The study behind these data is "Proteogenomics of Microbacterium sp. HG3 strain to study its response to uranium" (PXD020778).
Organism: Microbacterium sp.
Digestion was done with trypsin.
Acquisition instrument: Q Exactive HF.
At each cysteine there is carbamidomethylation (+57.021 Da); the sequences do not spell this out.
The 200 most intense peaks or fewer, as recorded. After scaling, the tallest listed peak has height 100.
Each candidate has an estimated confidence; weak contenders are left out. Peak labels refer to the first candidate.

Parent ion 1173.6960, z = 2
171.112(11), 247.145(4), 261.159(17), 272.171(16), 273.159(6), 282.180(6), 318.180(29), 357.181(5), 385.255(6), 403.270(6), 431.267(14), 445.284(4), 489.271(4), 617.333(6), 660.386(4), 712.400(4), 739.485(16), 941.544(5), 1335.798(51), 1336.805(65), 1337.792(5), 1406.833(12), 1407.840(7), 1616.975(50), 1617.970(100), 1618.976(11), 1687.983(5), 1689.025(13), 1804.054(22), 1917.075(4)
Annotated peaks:
y13 isotope 1336.81
y13 1335.80
y16 1616.98
b3 318.18
internal FL 261.16
y7 739.49
y2 272.17
b4 431.27
y14 1406.83
b2 171.11
y14 isotope 1407.84
a4 403.27
internal APL 282.18
y3 385.26
b7-H2O 712.40
internal FLLD 489.27
internal VF 247.15
Best candidate: AVFLLDAPLAPLTVADAVIALPR
Match confidence: 90%
Molecular formula: C111H184N26O29
Monoisotopic mass: 2345.3723 Da
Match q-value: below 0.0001
Precursor neutral mass: 2345.377 Da